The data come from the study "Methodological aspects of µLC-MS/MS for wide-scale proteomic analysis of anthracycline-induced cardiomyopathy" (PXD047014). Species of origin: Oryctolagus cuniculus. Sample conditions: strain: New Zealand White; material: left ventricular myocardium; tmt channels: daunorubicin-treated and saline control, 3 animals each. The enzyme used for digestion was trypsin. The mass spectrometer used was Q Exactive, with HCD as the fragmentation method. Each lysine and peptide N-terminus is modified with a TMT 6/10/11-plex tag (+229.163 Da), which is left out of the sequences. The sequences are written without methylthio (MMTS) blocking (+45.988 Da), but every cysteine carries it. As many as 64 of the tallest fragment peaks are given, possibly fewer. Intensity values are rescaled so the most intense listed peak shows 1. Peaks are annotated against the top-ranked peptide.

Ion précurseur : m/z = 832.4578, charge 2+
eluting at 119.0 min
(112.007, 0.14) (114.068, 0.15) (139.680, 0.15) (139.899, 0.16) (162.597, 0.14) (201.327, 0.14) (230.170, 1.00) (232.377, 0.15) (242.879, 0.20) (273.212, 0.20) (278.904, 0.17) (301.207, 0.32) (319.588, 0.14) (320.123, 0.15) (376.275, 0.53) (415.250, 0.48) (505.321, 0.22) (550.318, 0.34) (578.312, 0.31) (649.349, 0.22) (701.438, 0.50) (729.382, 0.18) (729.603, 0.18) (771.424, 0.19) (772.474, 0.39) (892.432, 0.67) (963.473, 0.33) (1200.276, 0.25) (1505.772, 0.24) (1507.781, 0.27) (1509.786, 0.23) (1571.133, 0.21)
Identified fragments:
- 376.275: y1
- 505.321: y2
- 701.438: y4
- 772.474: y5
- 301.207: b1
- 415.250: b2
- 578.312: b3
- 649.349: b4
- 892.432: b7
- 963.473: b8
- 273.212: a1
- 550.318: a3
- 230.170: tag ion
What it could be:
  ANYAGADAPVEK (0.99)
Mass error: +1.7 ppm
Bond coverage: 8 of 11
Specificity: one end was not made by the enzyme
Order not shown by the fragments: G5-D7, P9-V10